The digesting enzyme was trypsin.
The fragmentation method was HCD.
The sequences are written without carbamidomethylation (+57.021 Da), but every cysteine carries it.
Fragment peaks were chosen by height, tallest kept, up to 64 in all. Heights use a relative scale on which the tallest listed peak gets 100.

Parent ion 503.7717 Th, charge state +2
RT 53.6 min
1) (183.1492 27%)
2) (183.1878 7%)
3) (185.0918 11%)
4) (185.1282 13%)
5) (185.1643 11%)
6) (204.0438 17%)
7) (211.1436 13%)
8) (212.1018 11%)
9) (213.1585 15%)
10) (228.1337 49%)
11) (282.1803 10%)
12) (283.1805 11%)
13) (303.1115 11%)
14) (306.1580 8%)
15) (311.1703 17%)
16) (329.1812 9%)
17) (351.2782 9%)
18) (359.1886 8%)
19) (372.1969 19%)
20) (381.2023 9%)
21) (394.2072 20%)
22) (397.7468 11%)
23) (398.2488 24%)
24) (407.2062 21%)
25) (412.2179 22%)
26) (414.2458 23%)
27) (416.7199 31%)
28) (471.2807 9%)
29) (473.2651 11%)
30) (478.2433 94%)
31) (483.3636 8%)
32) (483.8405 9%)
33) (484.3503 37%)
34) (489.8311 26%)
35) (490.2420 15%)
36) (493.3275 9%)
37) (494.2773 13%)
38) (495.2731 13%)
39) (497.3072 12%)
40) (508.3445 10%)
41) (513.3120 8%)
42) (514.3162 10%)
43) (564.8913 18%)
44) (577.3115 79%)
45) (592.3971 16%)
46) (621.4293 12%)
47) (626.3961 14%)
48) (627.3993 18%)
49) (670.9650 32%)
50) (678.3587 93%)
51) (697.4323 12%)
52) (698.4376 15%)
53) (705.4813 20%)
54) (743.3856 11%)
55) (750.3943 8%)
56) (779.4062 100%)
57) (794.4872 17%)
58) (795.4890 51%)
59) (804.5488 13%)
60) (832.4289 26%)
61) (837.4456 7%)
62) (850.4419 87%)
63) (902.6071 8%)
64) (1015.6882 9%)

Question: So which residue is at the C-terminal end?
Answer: R (arginine).

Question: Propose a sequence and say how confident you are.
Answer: [+43.0058]-LATTVATMR - 0.99

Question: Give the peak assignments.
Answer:
  306.1580 y2
  407.2062 y3
  478.2433 y4
  577.3115 y5
  678.3587 y6
  779.4062 y7
  850.4419 y8
  228.1337 b2
  329.1812 b3
  832.4289 b8
  381.2023 y7-H2O++
  416.7199 y8-H2O++
  311.1703 b3-H2O
  412.2179 b4-H2O

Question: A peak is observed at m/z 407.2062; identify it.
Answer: m/z 407.2062: y3, the last 3 residues (TMR), charge 1+.